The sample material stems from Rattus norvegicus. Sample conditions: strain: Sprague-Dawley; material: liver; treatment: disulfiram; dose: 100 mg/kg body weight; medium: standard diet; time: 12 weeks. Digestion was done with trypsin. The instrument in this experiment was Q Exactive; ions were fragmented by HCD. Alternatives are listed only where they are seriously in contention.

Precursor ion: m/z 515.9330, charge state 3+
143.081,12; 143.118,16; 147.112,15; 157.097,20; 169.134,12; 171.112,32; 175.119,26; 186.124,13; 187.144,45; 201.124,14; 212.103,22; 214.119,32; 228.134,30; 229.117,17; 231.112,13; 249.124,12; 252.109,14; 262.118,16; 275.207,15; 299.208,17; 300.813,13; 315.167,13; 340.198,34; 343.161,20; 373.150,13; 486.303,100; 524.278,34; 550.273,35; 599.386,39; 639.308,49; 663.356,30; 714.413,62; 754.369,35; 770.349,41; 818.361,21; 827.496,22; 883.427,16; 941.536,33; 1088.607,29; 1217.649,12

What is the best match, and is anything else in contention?
1. NHQGLLLMDTTFR | 0.99

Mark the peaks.
175.119,y1
524.278,y4
639.308,y5
770.349,y6
883.427,y7
252.109,b2
550.273,b5
663.356,b6
Further peaks fit a co-eluting peptide: LGGVEFNIDLPNKK (3+, m/z 515.29): y1 147.112, b2 171.112, b3 228.134, y2 275.207, y4 486.303, y5 599.386, y6 714.413, y7 827.496, y8 941.536, y9 1088.607, y10 1217.649